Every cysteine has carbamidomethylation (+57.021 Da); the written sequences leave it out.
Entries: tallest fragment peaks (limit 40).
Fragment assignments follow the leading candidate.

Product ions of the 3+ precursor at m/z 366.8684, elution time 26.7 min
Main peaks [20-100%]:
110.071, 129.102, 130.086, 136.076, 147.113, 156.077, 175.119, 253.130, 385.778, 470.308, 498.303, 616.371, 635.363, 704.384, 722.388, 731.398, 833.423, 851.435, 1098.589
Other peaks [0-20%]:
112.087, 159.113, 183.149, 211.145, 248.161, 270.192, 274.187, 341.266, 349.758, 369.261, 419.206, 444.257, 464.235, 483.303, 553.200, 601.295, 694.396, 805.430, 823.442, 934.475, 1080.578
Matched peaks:
m/z 147.113: y1 +K
m/z 248.161: y2 +T
m/z 464.235: y4 +SE
m/z 601.295: y5 +H
m/z 270.192: b2 +RL
m/z 369.261: b3 +V
m/z 498.303: b4 +E
m/z 635.363: b5 +H
m/z 722.388: b6 +S
m/z 851.435: b7 +E
m/z 129.102: y1-18
m/z 130.086: y1-17
m/z 704.384: b6-18
m/z 833.423: b7-18
m/z 934.475: b8-18
m/z 341.266: a3
m/z 470.308: a4
m/z 694.396: a6
m/z 823.442: a7
m/z 1098.589: prec
m/z 110.071: immonium H
m/z 112.087: immonium R-17
Call: RLVEHSETK
Probability: 99%
Formula: C46H79N15O16
Mass error: +0.4 ppm
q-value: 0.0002
Observed mass: 1097.583 Da
Termini: one end was not made by the enzyme

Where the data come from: Digestion: trypsin. MS/MS acquired on Orbitrap Exploris 480.